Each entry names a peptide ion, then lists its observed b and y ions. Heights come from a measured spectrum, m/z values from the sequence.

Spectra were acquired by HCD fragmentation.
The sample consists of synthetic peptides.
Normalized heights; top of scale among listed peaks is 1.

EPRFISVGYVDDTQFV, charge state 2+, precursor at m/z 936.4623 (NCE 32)
118.086 | 0.190 [y1]
265.155 | 1.000 [y2]
383.204 | 0.110 [b3]
393.213 | 0.080 [y3]
443.743 | 0.090 [b8^2]
525.274 | 0.130 [b9^2]
530.272 | 0.100 [b4]
574.809 | 0.040 [b10^2]
643.356 | 0.350 [b5]
730.388 | 0.210 [b6]
740.359 | 0.120 [b13^2]
804.389 | 0.060 [b14^2]
829.457 | 0.580 [b7]
886.478 | 0.540 [b8]
1049.542 | 0.970 [b9]
1148.610 | 0.640 [b10]
1263.637 | 0.430 [b11]
1378.664 | 0.550 [b12]
1479.711 | 0.220 [b13]
1607.770 | 0.260 [b14]

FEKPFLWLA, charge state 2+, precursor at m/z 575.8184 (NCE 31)
203.139 | 0.640 [y2]
277.118 | 0.160 [b2]
389.218 | 0.050 [y3]
405.213 | 0.050 [b3]
474.753 | 0.190 [b7^2]
531.295 | 0.100 [b8^2]
649.334 | 0.060 [b5]
762.419 | 0.790 [b6]
874.519 | 0.140 [y7]
948.498 | 1.000 [b7]

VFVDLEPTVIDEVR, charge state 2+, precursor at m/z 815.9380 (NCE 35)
175.119 | 0.140 [y1]
247.144 | 0.520 [b2]
274.187 | 0.130 [y2]
346.213 | 0.030 [b3]
403.230 | 0.170 [y3]
461.239 | 0.100 [b4]
464.759 | 0.030 [y8^2]
518.257 | 0.050 [y4]
574.324 | 0.020 [b5]
631.341 | 0.070 [y5]
730.409 | 0.040 [y6]
831.457 | 0.050 [y7]
928.510 | 1.000 [y8]
1057.552 | 0.210 [y9]
1170.636 | 0.130 [y10]
1285.663 | 0.160 [y11]
1384.732 | 0.090 [y12]

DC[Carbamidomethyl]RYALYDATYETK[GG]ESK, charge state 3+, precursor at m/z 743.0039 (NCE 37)
147.113 | 0.120 [y1]
234.145 | 0.190 [y2]
276.065 | 0.030 [b2]
333.637 | 0.050 [b5^2]
363.187 | 0.130 [y3]
390.179 | 0.040 [b6^2]
432.166 | 0.150 [b3]
529.224 | 0.040 [b8^2]
595.229 | 0.110 [b4]
605.325 | 0.280 [y4]
666.266 | 0.650 [b5]
706.373 | 0.490 [y5]
779.350 | 1.000 [b6]
835.416 | 0.590 [y6]
998.479 | 0.430 [y7]
1056.489 | 0.030 [y16^2]
1057.441 | 0.980 [b8]
1099.527 | 0.200 [y8]
1128.478 | 0.190 [b9]
1170.564 | 0.070 [y9]
1229.526 | 0.110 [b10]
1285.591 | 0.070 [y10]

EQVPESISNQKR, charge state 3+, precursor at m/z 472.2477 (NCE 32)
175.119 | 0.170 [y1]
258.108 | 0.200 [b2]
303.214 | 0.030 [y2]
316.677 | 0.030 [y5^2]
357.177 | 0.030 [b3]
373.219 | 0.020 [y6^2]
416.735 | 0.150 [y7^2]
431.272 | 0.030 [y3]
481.257 | 0.140 [y8^2]
529.783 | 1.000 [y9^2]
545.315 | 0.070 [y4]
579.317 | 0.120 [y10^2]
632.347 | 0.380 [y5]
745.432 | 0.120 [y6]
832.464 | 0.550 [y7]
961.506 | 0.270 [y8]
1058.559 | 0.030 [y9]

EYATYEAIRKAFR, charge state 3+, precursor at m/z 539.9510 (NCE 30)
175.119 | 0.050 [y1]
293.113 | 0.070 [b2]
339.214 | 0.020 [y5^2]
364.150 | 0.010 [b3]
393.224 | 0.010 [y3]
395.756 | 0.030 [y6^2]
431.275 | 0.150 [y7^2]
495.796 | 0.410 [y8^2]
521.319 | 0.010 [y4]
577.327 | 0.830 [y9^2]
627.851 | 0.850 [y10^2]
663.370 | 1.000 [y11^2]
744.902 | 0.060 [y12^2]

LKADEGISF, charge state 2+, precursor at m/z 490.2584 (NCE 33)
166.086 | 1.000 [y1]
242.186 | 0.080 [b2]
253.118 | 0.810 [y2]
313.223 | 0.030 [b3]
407.719 | 0.010 [b8^2]
428.250 | 0.060 [b4]
557.293 | 0.040 [b5]
614.314 | 0.260 [b6]
727.398 | 0.210 [b7]
814.430 | 0.090 [b8]
866.425 | 0.030 [y8]

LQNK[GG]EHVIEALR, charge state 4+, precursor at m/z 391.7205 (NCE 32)
175.119 | 0.580 [y1]
180.124 | 0.040 [y3^2]
242.150 | 0.320 [b2]
288.203 | 0.520 [y2]
359.240 | 0.870 [y3]
419.251 | 0.110 [y7^2]
432.720 | 0.120 [b6^2]
482.254 | 0.060 [b7^2]
483.772 | 0.070 [y8^2]
488.283 | 1.000 [y4]
538.796 | 0.030 [b8^2]
601.367 | 0.940 [y5]
604.841 | 0.130 [y9^2]
700.435 | 0.370 [y6]
837.494 | 0.200 [y7]
864.432 | 0.060 [b6]
966.537 | 0.090 [y8]

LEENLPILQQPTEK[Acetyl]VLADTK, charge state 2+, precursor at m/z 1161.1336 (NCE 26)
243.134 | 0.110 [b2]
248.160 | 0.160 [y2]
363.187 | 0.160 [y3]
372.177 | 0.080 [b3]
434.225 | 0.190 [y4]
486.219 | 0.370 [b4]
547.309 | 0.220 [y5]
572.316 | 0.020 [y10^2]
599.304 | 0.610 [b5]
646.377 | 0.110 [y6]
696.356 | 0.100 [b6]
809.440 | 0.170 [b7]
816.483 | 0.090 [y7]
861.985 | 1.000 [y15^2]
918.527 | 0.210 [y16^2]
922.524 | 0.140 [b8]
1046.573 | 0.020 [y9]
1050.583 | 0.150 [b9]
1143.626 | 0.990 [y10]
1178.642 | 0.200 [b10]
1271.684 | 0.360 [y11]
1399.743 | 0.360 [y12]
1512.827 | 0.360 [y13]
1625.911 | 0.070 [y14]
1722.964 | 0.980 [y15]
1836.048 | 0.020 [y16]

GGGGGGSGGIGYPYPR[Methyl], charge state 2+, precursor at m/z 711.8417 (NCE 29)
172.072 | 0.010 [b3]
189.135 | 0.050 [y1]
229.093 | 0.040 [b4]
286.115 | 0.060 [b5]
286.187 | 0.140 [y2]
343.136 | 0.050 [b6]
430.168 | 0.040 [b7]
449.251 | 0.040 [y3]
487.190 | 0.010 [b8]
544.211 | 0.020 [b9]
546.303 | 0.860 [y4]
657.295 | 0.060 [b10]
683.331 | 0.010 [y15^2]
709.367 | 0.200 [y5]
766.388 | 1.000 [y6]
877.380 | 0.050 [b12]
879.472 | 0.180 [y7]
936.494 | 0.270 [y8]
993.515 | 0.500 [y9]
1080.547 | 0.220 [y10]
1137.569 | 0.180 [y11]
1194.590 | 0.080 [y12]

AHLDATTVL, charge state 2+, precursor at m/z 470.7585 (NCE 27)
132.102 | 1.000 [y1]
209.103 | 0.108 [b2]
231.170 | 0.385 [y2]
322.187 | 0.108 [b3]
355.677 | 0.031 [b7^2]
405.211 | 0.015 [b8^2]
437.214 | 0.108 [b4]
508.251 | 0.261 [b5]
609.299 | 0.215 [b6]
710.347 | 0.815 [b7]
809.415 | 0.338 [b8]